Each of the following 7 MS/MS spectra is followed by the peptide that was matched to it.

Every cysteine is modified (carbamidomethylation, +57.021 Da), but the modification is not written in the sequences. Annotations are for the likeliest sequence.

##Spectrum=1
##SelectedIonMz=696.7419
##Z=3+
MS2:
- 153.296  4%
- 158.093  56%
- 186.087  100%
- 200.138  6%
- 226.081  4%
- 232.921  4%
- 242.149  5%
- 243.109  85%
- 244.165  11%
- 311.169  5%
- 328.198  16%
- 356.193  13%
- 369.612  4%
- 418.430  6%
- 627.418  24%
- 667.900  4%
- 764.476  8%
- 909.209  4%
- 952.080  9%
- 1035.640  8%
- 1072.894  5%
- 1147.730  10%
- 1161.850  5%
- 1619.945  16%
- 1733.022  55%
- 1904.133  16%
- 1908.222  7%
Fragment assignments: 158.093 is a2 | 186.087 is b2 | 200.138 is internal-AK | 226.081 is b3-NH3 | 242.149 is internal-QI | 243.109 is b3 | 328.198 is a4 | 356.193 is b4 | 627.418 is y6 | 764.476 is y7 | 952.080 is y18 2+ | 1147.730 is y11 | 1619.945 is y15 | 1733.022 is y16
ID: NAGILACQILAAKHPAIAKK
P(correct): 90%
Close rivals: nothing close
Mass error: +0.1 ppm
Share of listed intensity explained: 83%
Cleavages seen: 7 of 19
Residues the ladder does not order: N1-A2, A6-I9, L10-K13, P15-K20

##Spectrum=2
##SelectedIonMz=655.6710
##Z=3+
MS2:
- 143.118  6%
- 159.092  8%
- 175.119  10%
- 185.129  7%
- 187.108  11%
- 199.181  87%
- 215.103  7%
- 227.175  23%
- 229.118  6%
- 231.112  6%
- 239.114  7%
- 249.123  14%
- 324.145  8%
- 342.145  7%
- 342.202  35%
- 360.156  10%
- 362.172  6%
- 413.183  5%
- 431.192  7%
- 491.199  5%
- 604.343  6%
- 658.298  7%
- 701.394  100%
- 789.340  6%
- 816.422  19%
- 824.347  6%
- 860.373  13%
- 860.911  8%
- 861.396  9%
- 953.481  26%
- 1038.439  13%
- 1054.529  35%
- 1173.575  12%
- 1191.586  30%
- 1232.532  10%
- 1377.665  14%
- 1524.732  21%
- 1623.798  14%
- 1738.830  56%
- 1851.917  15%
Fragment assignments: 159.092 is imm W | 175.119 is y1 | 187.108 is internal-DV-CO | 199.181 is a2 | 215.103 is internal-DV | 227.175 is b2 | 229.118 is internal-LD | 239.114 is internal-HT | 324.145 is internal-WH | 342.202 is b3 | 362.172 is internal-DVF | 491.199 is internal-HTHD | 604.343 is y5 | 701.394 is y6 | 816.422 is y7 | 860.911 is y14-H2O 2+ | 953.481 is y8 | 1054.529 is y9 | 1173.575 is y10-H2O | 1191.586 is y10 | 1377.665 is y11 | 1524.732 is y12 | 1623.798 is y13 | 1738.830 is y14 | 1851.917 is y15
ID: LLDVFWHTHDPTTLNR
P(correct): 99%
Close rivals: nothing close
Mass error: +0.4 ppm
Share of listed intensity explained: 82%
Cleavages seen: 12 of 15
Residues the ladder does not order: T12-N15

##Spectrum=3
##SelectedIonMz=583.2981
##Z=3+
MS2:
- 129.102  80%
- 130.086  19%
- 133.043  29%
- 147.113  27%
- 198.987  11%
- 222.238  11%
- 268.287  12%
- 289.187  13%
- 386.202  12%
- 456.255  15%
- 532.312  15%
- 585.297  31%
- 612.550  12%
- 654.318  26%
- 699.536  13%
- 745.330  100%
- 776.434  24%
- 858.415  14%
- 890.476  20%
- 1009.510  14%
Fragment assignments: 129.102 is y1-H2O | 130.086 is y1-NH3 | 133.043 is imm C(cam) | 147.113 is y1 | 289.187 is y3 | 386.202 is y4-H2O | 456.255 is b4 | 532.312 is y5 | 585.297 is b5 | 745.330 is b6 | 776.434 is y7 | 858.415 is b7 | 890.476 is y8
ID: RVAEECINMIKDAAK
P(correct): 99%
Close rivals: nothing close
Mass error: -1.8 ppm
Share of listed intensity explained: 80%
Cleavages seen: 8 of 14
Residues the ladder does not order: R1-E4, M9-I10, K11-D12

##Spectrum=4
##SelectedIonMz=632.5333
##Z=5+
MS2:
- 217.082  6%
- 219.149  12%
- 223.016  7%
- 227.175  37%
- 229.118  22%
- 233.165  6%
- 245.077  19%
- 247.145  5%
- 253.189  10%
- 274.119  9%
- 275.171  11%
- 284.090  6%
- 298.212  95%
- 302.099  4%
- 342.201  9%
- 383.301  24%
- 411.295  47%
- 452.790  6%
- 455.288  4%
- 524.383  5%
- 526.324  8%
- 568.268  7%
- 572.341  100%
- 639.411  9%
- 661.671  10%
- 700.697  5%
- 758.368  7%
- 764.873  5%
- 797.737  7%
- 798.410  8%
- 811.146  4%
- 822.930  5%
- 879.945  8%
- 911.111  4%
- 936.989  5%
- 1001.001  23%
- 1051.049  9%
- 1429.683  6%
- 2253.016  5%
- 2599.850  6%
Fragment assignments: 217.082 is internal-DE-CO | 219.149 is internal-FV-CO | 227.175 is internal-LL | 229.118 is internal-LD | 245.077 is internal-DE | 247.145 is internal-FV | 275.171 is y2 | 284.090 is internal-DEG-H2O | 298.212 is b3 | 302.099 is internal-DEG | 342.201 is internal-LLD | 383.301 is a4 | 411.295 is b4 | 455.288 is internal-LLLD | 524.383 is b5 | 568.268 is y10-NH3 2+ | 572.341 is y5 | 639.411 is b6 | 700.697 is y18 3+ | 758.368 is y13 2+ | 797.737 is y21 3+ | 879.945 is y15 2+ | 1001.001 is y17 2+
ID: IALLLDEGSFVEIDKYVTHRGDDPTVQK
P(correct): 90%
Close rivals: nothing close
Mass error: +0.2 ppm
Share of listed intensity explained: 81%
Cleavages seen: 11 of 27
Residues the ladder does not order: I1-L3, G8-F10, E12-I13, D14-K15, Y16-D23, P24-V26, Q27-K28

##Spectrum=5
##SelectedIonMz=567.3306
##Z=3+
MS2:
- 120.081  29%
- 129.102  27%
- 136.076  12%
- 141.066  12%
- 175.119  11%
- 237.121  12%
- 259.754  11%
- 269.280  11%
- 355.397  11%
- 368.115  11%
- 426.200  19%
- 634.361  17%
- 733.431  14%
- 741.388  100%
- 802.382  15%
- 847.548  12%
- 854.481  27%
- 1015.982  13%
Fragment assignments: 129.102 is y1-H2O | 634.361 is y5 | 733.431 is y6 | 741.388 is b7 | 854.481 is b8
ID: IREDVGAIIVMDKIK
P(correct): 90%
Close rivals: nothing close
Mass error: -0.2 ppm
Share of listed intensity explained: 51%
Cleavages seen: 4 of 14
Residues the ladder does not order: I1-A7, M11-K15

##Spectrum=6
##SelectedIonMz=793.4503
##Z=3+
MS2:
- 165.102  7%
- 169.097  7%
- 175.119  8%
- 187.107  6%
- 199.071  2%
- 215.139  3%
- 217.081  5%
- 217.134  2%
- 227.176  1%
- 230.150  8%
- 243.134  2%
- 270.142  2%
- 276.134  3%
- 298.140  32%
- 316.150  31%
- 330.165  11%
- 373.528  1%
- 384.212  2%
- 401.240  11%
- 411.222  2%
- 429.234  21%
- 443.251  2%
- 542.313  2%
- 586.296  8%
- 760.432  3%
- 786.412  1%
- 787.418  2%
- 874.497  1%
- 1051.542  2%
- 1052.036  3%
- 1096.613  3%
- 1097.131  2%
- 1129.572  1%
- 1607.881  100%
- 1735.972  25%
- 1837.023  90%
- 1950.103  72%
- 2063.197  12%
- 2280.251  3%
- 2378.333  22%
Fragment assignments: 169.097 is b2-H2O | 175.119 is y1 | 187.107 is b2 | 199.071 is internal-SE-H2O | 215.139 is internal-IT | 217.081 is internal-SE | 227.176 is internal-II | 230.150 is internal-TK | 243.134 is internal-EI | 276.134 is internal-QF | 298.140 is b3-H2O | 316.150 is b3 | 330.165 is internal-SEI | 401.240 is a4 | 411.222 is b4-H2O | 429.234 is b4 | 443.251 is internal-SEII | 542.313 is b5 | 760.432 is y19 3+ | 1096.613 is y18 2+ | 1607.881 is y13 | 1837.023 is y15 | 1950.103 is y16 | 2063.197 is y17 | 2378.333 is prec
ID: VSEIITKPFNFAQFLNVVRR
P(correct): 90%
Close rivals: nothing close
Mass error: +0.9 ppm
Share of listed intensity explained: 88%
Cleavages seen: 7 of 19
Residues the ladder does not order: T6-K7, P8-R19

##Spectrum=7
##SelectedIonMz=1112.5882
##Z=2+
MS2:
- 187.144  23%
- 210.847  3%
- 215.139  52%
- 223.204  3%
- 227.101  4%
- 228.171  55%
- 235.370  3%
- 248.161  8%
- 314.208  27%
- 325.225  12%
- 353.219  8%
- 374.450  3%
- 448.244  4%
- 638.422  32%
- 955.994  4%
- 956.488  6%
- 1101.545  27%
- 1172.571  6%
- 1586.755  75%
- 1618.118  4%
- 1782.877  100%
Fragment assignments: 187.144 is a2 | 215.139 is b2 | 227.101 is internal-PE | 228.171 is internal-VK | 248.161 is y2 | 314.208 is b3 | 325.225 is internal-VKP | 448.244 is y4 | 638.422 is b6 | 955.994 is y19 2+ | 956.488 is y19 2+ 13C | 1101.545 is y11 | 1172.571 is y12 | 1586.755 is y16 | 1782.877 is y18
ID: TIVKPVPESTAPGEVAEAAETK
P(correct): 90%
Close rivals: nothing close
Mass error: -0.7 ppm
Share of listed intensity explained: 95%
Cleavages seen: 8 of 21
Residues the ladder does not order: T1-I2, P5-V6, P7-T10, P12-A18, A19-E20, T21-K22

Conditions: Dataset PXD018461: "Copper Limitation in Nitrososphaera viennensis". Organism of origin: Nitrososphaera viennensis EN76. The study examines how the soil ammonia-oxidizing archaeon Nitrososphaera viennensis responds to copper limitation induced by the chelator TETA. Transcriptomics compared copper-limited and copper-replete cultures. Proteomics covered only two copper-limited cultures harvested on day 13, with no control proteomes. Protease used: trypsin. Source instrument: Q Exactive Plus. Fragment m/z values are singly charged equivalents where a charge could be assigned, and as recorded otherwise.